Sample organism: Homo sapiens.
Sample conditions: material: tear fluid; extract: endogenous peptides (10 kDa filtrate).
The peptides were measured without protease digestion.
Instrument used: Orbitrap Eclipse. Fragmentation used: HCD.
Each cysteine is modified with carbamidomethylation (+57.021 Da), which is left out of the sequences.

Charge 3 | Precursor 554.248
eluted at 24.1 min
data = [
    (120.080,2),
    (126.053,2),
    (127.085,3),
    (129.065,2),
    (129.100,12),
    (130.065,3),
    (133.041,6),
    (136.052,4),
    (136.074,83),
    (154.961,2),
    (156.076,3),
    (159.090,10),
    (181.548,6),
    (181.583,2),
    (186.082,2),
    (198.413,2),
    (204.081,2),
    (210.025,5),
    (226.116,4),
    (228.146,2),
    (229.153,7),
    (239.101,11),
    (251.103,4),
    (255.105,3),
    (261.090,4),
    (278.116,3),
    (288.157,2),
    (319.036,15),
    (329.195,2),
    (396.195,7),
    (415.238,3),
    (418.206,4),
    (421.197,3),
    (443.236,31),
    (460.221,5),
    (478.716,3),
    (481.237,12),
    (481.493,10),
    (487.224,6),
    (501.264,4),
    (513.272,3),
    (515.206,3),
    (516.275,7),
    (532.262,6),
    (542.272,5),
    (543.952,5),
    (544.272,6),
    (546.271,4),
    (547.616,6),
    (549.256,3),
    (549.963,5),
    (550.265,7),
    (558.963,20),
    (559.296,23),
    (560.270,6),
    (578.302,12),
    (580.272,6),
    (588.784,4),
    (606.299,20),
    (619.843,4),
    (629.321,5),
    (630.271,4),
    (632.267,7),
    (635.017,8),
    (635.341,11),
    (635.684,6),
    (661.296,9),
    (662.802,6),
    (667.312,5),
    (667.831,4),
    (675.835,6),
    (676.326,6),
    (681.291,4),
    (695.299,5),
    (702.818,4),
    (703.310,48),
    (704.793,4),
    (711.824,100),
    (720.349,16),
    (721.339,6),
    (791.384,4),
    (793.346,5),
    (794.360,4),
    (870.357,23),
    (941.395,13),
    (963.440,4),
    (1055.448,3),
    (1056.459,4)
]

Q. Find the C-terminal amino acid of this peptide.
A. Residue: glycine (G).

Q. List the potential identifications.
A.
1. RATNYNAGDRSTDYG (prob. 99%)

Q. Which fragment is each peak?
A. AG internal at 129.065; Y immonium at 136.074; b2 at 228.146; y2 at 239.101; NY internal at 278.116; b3 at 329.195; b7^2 at 396.195; b4 at 443.236; b10^2 at 560.270; b5 at 606.299; y6-NH3 at 681.291; b13-H2O^2 at 702.818; b6-NH3 at 703.310; b13^2 at 711.824; b6 at 720.349; b7 at 791.384; b14^2 at 793.346; y8 at 870.357; y9 at 941.395; b9 at 963.440; y10 at 1055.448; y10 iso1 at 1056.459

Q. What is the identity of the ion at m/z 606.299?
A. The ion at m/z 606.299 is b5, corresponding to the first 5 residues (RATNY), charge 1+.

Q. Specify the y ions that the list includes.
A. y2, y8, y9 and y10.